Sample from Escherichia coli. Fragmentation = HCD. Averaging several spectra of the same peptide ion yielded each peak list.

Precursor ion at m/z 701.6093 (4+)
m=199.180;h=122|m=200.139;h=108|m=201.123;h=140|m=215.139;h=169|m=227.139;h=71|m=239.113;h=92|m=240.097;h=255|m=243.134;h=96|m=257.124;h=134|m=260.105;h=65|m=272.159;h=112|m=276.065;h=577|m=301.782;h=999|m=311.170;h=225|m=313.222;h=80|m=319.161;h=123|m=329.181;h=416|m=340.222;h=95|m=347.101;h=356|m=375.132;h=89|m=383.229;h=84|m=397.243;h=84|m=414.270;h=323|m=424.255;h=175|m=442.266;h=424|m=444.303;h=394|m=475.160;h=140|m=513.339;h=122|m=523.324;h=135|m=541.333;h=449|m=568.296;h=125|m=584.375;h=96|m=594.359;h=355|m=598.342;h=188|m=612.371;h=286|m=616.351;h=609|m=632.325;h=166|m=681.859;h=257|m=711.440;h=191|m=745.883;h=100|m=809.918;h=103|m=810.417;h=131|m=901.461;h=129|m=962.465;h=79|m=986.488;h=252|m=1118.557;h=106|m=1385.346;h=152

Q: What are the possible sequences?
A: TGLGLVAVC[+57.0215]DAQQQVQGVFTDGDLRR
Reliability: 99%

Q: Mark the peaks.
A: y5 = 616.35, internal C[+57.0215]D = 276.07, b6 = 541.33, b5 = 442.27, b4 = 329.18, y3 = 444.30, internal C[+57.0215]DA = 347.10, b7-18 = 594.36, a5 = 414.27, b7 = 612.37, y12^2 = 681.86, b10 = 986.49, b4-18 = 311.17, b8 = 711.44, y5-18 = 598.34, b5-18 = 424.26, y11^2 = 632.33, internal C[+57.0215]DAQ = 475.16, b6-18 = 523.32, internal QQ = 257.12, y14^2 iso1 = 810.42, y25^3 = 901.46, y10^2 = 568.30, a6 = 513.34, b3 = 272.16, y10-17 = 1118.56, y14^2 = 809.92, y13^2 = 745.88, a7 = 584.38, internal VC[+57.0215]D = 375.13, y8-17 = 962.47, internal VC[+57.0215] = 260.11

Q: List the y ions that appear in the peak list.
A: y3, y5, y10, y11, y12, y13, y14 and y25.

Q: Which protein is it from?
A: Arabinose 5-phosphate isomerase GutQ (gutQ, P17115), residues 228 to 253.

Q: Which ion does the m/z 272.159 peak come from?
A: The ion b3 gives the peak at m/z 272.159; it corresponds to the first 3 residues (TGL), charge 1+.

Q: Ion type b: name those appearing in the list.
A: b3, b4, b5, b6, b7, b8 and b10.